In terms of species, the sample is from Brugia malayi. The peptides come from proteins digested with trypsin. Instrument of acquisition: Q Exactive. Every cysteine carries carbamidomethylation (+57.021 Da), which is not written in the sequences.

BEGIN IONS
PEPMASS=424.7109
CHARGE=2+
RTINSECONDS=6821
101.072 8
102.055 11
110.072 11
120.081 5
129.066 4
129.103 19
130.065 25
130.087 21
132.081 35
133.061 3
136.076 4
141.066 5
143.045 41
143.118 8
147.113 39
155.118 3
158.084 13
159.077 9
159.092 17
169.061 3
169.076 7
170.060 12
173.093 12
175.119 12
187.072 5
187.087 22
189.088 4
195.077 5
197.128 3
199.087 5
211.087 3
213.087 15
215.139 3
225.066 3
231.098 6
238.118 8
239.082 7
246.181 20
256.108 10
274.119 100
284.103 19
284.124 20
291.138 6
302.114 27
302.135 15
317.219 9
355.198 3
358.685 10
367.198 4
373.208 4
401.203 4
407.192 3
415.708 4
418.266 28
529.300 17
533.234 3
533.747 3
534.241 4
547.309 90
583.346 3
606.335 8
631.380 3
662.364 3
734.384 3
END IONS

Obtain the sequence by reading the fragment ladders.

The precursor m/z of 424.7109 at charge 2+ translates to a neutral mass of 847.407 Da.

Reading from the C-terminal end, the y series starts at water plus a proton (19.018):
y1 147.113: +128.095 = K
y2 246.181: +99.068 = V
y3 317.219: +71.038 = A
y4 418.266: +101.047 = T
y5 547.309: +129.043 = E
End of the y ladder to MH+: 301.11 = possibly D + W

So far the sequence reads [301.11 Da]ETAVK, with masses in place of the unread parts.

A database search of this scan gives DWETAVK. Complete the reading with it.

DW weighs 301.106, for the gap of 301.11.
Whole peptide: calculated 847.408 Da, measured 847.407.

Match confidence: 99%
Fragment ions: y1 at 147.113, y2 at 246.181, y3 at 317.219, y4 at 418.266, y5 at 547.309, y6++ at 367.198, b2 at 302.114, y1-H2O at 129.103, y1-NH3 at 130.087, y5-H2O at 529.300, y6-NH3++ at 358.685, b2-H2O at 284.103, a2 at 274.119, precursor-H2O++ at 415.708, int TA at 173.093, int ET-H2O at 213.087, int ET at 231.098, int ETA-H2O at 284.124, int ETA at 302.135, int ETAV at 401.203, E immonium at 102.055, W immonium at 159.092